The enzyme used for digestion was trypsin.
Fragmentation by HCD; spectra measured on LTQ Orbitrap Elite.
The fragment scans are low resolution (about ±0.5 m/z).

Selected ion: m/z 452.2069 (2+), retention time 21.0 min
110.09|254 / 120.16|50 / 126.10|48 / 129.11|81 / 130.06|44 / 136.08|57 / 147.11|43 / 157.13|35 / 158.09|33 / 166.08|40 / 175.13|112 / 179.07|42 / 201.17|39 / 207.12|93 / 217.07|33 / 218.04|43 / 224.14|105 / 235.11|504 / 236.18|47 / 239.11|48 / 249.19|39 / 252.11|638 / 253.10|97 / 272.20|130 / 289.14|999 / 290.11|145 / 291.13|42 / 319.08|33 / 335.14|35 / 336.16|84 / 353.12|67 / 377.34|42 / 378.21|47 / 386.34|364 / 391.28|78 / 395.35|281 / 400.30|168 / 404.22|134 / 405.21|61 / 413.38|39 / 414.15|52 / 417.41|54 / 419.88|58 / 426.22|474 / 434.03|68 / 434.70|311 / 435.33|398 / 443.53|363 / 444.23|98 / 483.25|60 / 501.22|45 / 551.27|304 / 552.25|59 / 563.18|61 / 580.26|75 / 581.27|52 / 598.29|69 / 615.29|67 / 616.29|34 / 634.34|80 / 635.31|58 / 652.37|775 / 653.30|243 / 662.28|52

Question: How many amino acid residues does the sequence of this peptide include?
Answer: Its length is 7 residues.

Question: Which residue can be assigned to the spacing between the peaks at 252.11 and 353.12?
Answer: The residue matching the gap of 101.01 is threonine (T), residue mass 101.05.

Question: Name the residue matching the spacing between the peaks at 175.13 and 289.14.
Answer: The observed gap, 114.01, agrees with the residue mass of asparagine (N), 114.04.

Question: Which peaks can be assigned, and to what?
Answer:
m/z 175.13: y1 +R
m/z 289.14: y2 +N
m/z 404.22: y3 +D
m/z 551.27: y4 +F
m/z 652.37: y5 +T
m/z 395.35: y6^2+ +H
m/z 252.11: b2 +NH
m/z 353.12: b3 +T
m/z 615.29: b5 +FD
m/z 157.13: y1-H2O
m/z 272.20: y2-NH3
m/z 634.34: y5-H2O
m/z 235.11: b2-NH3
m/z 335.14: b3-H2O
m/z 336.16: b3-NH3
m/z 483.25: b4-NH3
m/z 598.29: b5-NH3
m/z 224.14: a2
m/z 443.53: precursor-H2O^2+
m/z 110.09: immonium H
m/z 120.16: immonium F
m/z 552.25: y4 M+1
m/z 616.29: b5 M+1
m/z 653.30: y5 M+1

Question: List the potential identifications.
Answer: NHTFDNR
Posterior probability: 99%

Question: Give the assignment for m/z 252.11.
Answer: m/z 252.11 is labelled b2, which refers to the first 2 residues (NH), charge 1+.

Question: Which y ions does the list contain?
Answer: y1, y2, y3, y4, y5 and y6.